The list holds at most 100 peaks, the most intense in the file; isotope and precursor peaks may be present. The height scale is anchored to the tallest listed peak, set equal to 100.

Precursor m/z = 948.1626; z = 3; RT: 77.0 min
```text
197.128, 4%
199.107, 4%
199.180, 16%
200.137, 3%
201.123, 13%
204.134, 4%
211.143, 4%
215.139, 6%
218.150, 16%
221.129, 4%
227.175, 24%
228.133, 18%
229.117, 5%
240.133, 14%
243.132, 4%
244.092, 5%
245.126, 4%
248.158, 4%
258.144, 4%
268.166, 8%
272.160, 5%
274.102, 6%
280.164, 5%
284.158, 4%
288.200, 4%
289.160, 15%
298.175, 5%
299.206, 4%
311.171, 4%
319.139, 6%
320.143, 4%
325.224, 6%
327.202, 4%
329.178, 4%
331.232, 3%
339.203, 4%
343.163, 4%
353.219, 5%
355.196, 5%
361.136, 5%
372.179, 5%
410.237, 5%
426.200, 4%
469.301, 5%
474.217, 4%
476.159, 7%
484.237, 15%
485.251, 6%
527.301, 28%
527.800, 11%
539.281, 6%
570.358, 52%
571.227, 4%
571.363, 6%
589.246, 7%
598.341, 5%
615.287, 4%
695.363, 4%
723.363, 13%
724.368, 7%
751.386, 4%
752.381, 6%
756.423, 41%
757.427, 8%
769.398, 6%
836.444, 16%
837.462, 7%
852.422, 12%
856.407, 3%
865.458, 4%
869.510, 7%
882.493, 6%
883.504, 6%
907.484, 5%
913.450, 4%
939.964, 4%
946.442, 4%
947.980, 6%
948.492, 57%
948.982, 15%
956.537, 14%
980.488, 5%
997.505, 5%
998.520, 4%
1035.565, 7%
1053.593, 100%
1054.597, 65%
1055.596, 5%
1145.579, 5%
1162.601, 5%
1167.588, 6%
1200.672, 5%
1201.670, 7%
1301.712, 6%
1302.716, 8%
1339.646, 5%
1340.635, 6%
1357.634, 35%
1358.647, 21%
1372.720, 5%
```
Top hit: LLLEENGIDSTGDLATFPSLGEPAAIAK (prob. 0.99)
Molecular formula: C126H204N30O44 | Calculated monoisotopic mass: 2841.4648 Da | Precursor mass error: +0.4 ppm | Protein's organism: Phaeodactylum tricornutum | Precursor neutral mass: 2841.466 Da
Fragment annotation:
- 199.180: a_2
- 200.137: y_2-H2O
- 201.123: y_2-NH3
- 215.139: internal LE-CO
- 218.150: y_2
- 227.175: b_2
- 229.117: internal ID
- 240.133: internal PAA
- 243.132: internal LE
- 244.092: internal EN
- 245.126: internal FP
- 258.144: internal SLG
- 274.102: internal TGD
- 280.164: internal PSL-H2O
- 298.175: internal PSL
- 327.202: internal AAIA
- 331.232: y_3
- 353.219: internal PAAI
- 355.196: internal PSLG
- 361.136: internal DSTG
- 372.179: internal LEE
- 469.301: b_4
- 484.237: internal PSLGE
- 527.301: y_11++
- 527.800: y_11++ M+1
- 570.358: y_6
- 571.363: y_6 M+1
- 598.341: b_5
- 695.363: b_6-NH3
- 751.386: b_7-H2O
- 752.381: b_7-NH3
- 756.423: y_8
- 757.427: y_8 M+1
- 769.398: b_7
- 865.458: b_8-NH3
- 869.510: y_9
- 882.493: b_8
- 883.504: b_8 M+1
- 956.537: y_10
- 980.488: b_9-NH3
- 997.505: b_9
- 1035.565: y_11-H2O
- 1053.593: y_11
- 1054.597: y_11 M+1
- 1055.596: y_11 M+2
- 1167.588: b_11-H2O
- 1200.672: y_12
- 1301.712: y_13
- 1302.716: y_13 M+1
- 1339.646: b_13-H2O
- 1340.635: b_13-NH3
- 1357.634: b_13
- 1358.647: b_13 M+1
- 1372.720: y_14

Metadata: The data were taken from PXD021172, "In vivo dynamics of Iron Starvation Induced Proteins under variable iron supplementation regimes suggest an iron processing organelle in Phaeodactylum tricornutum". Sample from Phaeodactylum tricornutum. Sample details: material: cells. Proteolysis was carried out with trypsin. The measurements were made on Q Exactive Plus.